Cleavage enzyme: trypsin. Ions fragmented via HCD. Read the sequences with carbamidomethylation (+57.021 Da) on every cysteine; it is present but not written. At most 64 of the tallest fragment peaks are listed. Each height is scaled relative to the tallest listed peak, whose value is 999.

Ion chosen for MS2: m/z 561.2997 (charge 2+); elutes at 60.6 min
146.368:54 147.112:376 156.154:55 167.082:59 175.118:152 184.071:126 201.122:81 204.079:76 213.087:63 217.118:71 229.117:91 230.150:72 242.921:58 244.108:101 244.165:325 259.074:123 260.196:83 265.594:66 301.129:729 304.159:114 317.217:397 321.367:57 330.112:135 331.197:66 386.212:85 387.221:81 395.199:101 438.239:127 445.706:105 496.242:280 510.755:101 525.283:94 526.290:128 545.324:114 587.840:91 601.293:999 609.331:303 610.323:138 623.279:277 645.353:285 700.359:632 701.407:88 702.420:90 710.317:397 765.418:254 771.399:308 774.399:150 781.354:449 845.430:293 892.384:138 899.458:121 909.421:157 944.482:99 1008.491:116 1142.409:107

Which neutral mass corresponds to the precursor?
1120.585 Da, calculated as (m/z − 1.00728) × 2.

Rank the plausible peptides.
IDQGVLTTM(ox)K
Reliability: 99%
Also possible: none close

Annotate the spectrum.
147.112: y1
201.122: a2
229.117: b2
230.150: y2-CH4SO
331.197: y3-CH4SO
395.199: y3
438.239: y8-H2O²⁺
496.242: y4
545.324: y5-CH4SO
609.331: y5
765.418: y7
1008.491: y9

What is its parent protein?
HD-GYP domain-containing protein (Bd1762, Q6MM79, Bdellovibrio bacteriovorus), residues 411 to 420.

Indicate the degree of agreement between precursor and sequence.
theoretical_mz=561.2972; error=+4.5 ppm.

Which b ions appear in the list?
b2.

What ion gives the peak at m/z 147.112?
m/z 147.112, ion y1, the last residue (K), charge 1+.